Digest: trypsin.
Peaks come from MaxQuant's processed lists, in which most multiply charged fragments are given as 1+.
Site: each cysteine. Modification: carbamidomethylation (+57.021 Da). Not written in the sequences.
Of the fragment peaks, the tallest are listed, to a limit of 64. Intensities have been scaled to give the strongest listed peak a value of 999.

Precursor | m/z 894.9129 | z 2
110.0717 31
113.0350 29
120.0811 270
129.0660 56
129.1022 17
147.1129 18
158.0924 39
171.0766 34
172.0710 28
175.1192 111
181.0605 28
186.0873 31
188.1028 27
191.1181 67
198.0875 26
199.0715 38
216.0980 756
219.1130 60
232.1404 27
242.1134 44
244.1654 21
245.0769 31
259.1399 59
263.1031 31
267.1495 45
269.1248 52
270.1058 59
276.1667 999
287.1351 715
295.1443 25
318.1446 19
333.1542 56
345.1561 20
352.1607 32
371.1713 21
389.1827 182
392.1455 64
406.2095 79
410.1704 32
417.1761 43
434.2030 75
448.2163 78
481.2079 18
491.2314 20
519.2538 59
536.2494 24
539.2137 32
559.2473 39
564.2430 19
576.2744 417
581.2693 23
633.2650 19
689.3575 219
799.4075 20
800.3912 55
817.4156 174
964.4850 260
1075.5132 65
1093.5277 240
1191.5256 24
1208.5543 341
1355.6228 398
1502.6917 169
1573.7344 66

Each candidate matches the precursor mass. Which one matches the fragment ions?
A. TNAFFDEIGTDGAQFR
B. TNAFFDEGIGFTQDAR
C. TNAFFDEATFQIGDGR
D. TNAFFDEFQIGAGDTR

Result: D, TNAFFDEFQIGAGDTR. b and y ions that find a matching peak: 11 for A, 11 for B, 12 for C and 17 for D.

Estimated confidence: 99%
Marked peaks: 175.1192 y1; 276.1667 y2; 448.2163 y4; 519.2538 y5; 576.2744 y6; 689.3575 y7; 817.4156 y8; 964.4850 y9; 1093.5277 y10; 1208.5543 y11; 1355.6228 y12; 1502.6917 y13; 1573.7344 y14; 216.0980 b2; 287.1351 b3; 434.2030 b4; 581.2693 b5; 158.0924 y1-NH3; 559.2473 y6-NH3; 799.4075 y8-H2O; 800.3912 y8-NH3; 1075.5132 y10-H2O; 1191.5256 y11-NH3; 198.0875 b2-H2O; 199.0715 b2-NH3; 269.1248 b3-H2O; 270.1058 b3-NH3; 417.1761 b4-NH3; 564.2430 b5-NH3; 188.1028 a2; 259.1399 a3; 406.2095 a4; 129.0660 internal GA; 186.0873 internal NA; 191.1181 internal AF-CO; 219.1130 internal AF; 245.0769 internal DE; 263.1031 internal FD; 267.1495 internal FF-CO; 295.1443 internal FF; 333.1542 internal NAF; 392.1455 internal FDE; 410.1704 internal FFD; 481.2079 internal AFFD; 539.2137 internal FFDE; 120.0811 Imm-F